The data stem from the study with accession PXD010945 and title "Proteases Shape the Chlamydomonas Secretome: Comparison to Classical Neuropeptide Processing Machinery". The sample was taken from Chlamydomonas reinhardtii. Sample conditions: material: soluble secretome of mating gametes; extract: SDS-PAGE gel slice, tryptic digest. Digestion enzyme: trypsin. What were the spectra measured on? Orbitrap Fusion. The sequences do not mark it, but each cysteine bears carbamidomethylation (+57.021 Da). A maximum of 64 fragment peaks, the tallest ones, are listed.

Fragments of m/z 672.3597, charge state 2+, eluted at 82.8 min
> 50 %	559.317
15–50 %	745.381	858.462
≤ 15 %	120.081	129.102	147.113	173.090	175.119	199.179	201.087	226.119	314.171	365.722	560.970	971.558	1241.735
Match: ATAELLADPSSLR
Estimated confidence: 0.99
Modified residues: none
Calculated monoisotopic mass: 1342.7092 Da
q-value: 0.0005
Source protein: Uncharacterized protein (CHLRE_11g479250v5, A0A2K3D8J9)
Position in protein: 246-258
Species: Chlamydomonas reinhardtii
Precursor neutral mass: 1342.705 Da
Peaks accounted for: 173.090 (b2); 175.119 (y1); 201.087 (internal AE); 226.119 (b3-H2O); 314.171 (internal AEL); 559.317 (y5); 745.381 (y7); 858.462 (y8); 971.558 (y9)